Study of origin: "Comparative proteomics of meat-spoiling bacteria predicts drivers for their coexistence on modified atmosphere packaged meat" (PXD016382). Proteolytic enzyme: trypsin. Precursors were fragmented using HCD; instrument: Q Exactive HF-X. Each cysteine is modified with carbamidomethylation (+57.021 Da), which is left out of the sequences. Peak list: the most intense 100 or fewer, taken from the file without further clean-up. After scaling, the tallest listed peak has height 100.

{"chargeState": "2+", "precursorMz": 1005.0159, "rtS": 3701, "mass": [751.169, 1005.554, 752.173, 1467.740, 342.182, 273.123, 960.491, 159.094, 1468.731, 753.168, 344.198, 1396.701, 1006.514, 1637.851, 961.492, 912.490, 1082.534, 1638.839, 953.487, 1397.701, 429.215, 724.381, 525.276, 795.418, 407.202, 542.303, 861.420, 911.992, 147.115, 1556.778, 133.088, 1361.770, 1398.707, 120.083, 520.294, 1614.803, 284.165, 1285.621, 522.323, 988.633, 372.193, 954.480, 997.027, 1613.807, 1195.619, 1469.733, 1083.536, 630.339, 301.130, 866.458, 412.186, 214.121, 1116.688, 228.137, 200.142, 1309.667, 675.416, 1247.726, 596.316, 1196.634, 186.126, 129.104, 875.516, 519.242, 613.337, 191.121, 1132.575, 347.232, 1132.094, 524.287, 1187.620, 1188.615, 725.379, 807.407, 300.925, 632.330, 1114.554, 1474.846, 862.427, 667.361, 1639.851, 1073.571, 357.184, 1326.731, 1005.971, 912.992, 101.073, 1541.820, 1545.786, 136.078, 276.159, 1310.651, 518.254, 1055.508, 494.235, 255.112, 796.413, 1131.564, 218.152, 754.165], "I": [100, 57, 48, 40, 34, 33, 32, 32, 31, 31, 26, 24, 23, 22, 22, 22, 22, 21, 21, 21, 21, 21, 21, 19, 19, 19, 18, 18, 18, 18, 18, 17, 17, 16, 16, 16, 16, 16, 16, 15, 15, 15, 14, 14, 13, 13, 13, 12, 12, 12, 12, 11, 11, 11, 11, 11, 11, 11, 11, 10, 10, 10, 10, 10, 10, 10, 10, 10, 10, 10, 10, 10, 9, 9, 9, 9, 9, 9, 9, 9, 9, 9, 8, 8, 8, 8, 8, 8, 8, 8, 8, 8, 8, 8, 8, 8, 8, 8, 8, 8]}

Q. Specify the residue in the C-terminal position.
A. The residue is lysine (K).

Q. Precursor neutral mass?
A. 2008.017 Da, obtained as 2 × (m/z − 1.00728).

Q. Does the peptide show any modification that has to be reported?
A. No.

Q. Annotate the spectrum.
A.
120.08	imm. F
129.10	y(1)-H2O
147.12	y(1)
255.11	b(3)-H2O
273.12	b(3)
276.16	y(2)
344.20	a(4)
357.18	NLE internal
372.19	b(4)
407.20	y(3)
412.19	b(5)-NH3
429.22	b(5)
520.29	y(4)
524.29	b(6)-H2O
525.28	b(6)-NH3
542.30	b(6)
596.32	b(7)-NH3
613.34	b(7)
667.36	y(5)
724.38	y(6)
725.38	y(6) isotope
795.42	y(7)
866.46	y(8)
953.49	y(9)
960.49	y(19)-H2O++
1082.53	y(10)
1083.54	y(10) isotope
1195.62	y(11)
1309.67	y(12)
1396.70	y(13)
1397.70	y(13) isotope
1398.71	y(13) 2nd isotope
1467.74	y(14)
1468.73	y(14) isotope
1469.73	y(14) 2nd isotope
1637.85	y(16)

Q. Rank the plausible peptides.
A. ASNVGIASNLESAAGFLMEK
Match probability: 0.99
Lower-ranked matches: none close

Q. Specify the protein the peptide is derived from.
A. Phosphoglycerate kinase (pgk, A0A5F0N648, Carnobacterium divergens), residues 159 to 178; the same sequence is also encoded elsewhere (other genes: 1).

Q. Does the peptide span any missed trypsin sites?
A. No, none.

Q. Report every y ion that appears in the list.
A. y1, y2, y3, y4, y5, y6, y7, y8, y9, y10, y11, y12, y13, y14 and y16.

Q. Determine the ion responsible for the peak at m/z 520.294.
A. Ion: y(4). m/z: 520.294. Corresponds to the last 4 residues (LMEK), charge 1+.